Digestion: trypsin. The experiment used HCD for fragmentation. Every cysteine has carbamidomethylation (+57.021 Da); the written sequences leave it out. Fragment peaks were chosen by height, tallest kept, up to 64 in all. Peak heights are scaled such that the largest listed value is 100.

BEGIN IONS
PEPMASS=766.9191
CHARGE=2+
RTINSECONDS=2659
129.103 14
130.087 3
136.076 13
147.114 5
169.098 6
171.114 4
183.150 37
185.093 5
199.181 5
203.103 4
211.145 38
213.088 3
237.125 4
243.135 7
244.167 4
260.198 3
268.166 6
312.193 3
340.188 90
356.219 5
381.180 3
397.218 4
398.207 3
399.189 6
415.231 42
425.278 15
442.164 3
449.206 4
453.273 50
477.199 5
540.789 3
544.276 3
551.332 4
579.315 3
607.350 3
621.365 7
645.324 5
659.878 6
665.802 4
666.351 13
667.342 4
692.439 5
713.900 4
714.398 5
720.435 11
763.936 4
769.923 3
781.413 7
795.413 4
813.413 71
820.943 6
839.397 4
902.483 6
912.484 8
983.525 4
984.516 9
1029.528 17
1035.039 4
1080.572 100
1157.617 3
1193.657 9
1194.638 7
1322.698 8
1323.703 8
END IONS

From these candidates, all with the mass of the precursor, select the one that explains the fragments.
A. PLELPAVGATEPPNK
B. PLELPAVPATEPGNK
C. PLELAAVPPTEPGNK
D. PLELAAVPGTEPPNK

It's B: PLELPAVPATEPGNK.

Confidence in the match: firm
Peak assignments:
mz,ion
147.114,y1
415.231,y4
544.276,y5
645.324,y6
813.413,y8
912.484,y9
983.525,y10
1080.572,y11
540.789,y11^2
1193.657,y12
1322.698,y13
211.145,b2
340.188,b3
453.273,b4
621.365,b6
720.435,b7
129.103,y1-18
130.087,y1-17
397.218,y4-18
398.207,y4-17
183.150,a2
312.193,a3
425.278,a4
692.439,a7
169.098,internal PA
171.114,internal AV
243.135,internal LE
268.166,internal PAV
356.219,internal LEL
399.189,internal PATE
1323.703,y13 13C